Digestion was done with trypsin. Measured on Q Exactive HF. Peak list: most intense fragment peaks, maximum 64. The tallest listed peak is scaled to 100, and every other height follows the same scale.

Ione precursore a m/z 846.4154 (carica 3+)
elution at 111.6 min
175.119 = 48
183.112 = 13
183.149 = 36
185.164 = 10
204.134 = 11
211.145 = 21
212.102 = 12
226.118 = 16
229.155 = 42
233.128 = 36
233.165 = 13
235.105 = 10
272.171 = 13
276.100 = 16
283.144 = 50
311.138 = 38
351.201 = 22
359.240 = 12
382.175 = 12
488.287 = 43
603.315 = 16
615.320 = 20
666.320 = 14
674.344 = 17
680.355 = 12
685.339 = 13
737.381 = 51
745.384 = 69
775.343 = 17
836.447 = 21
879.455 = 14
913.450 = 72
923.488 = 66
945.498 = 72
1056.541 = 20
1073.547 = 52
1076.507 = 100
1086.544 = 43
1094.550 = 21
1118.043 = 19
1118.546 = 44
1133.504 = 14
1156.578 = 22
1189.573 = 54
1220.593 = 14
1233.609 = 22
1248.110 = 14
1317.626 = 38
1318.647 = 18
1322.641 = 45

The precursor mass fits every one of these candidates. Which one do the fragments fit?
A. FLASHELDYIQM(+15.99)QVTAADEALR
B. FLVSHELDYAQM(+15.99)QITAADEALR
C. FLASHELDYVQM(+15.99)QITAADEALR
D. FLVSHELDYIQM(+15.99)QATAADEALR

FLASHELDYIQM(+15.99)QVTAADEALR, listed as A. Matched b and y ions per candidate: 14 for A, 6 for B, 9 for C and 6 for D.

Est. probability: 99%
Fragment assignments: 1076.507 b9, 945.498 y9, 913.450 b8, 745.384 y7, 1189.573 b10, 1073.547 y10, 175.119 y1, 488.287 y4, 1317.626 b11, 1056.541 y10-17, 674.344 y6, 276.100 int. QM(+15.99), 603.315 y5, 666.320 y12-17(2+), 1220.593 y11, 685.339 b6, 233.165 a2, 359.240 y3
Likely also present: FKQVNAYATAPLFYSVGDTLFGK/3 at m/z 846.44, with 204.134 y2, 351.201 y3, 737.381 y7, 836.447 y8, 923.488 y9, 1086.544 y10, 1233.609 y11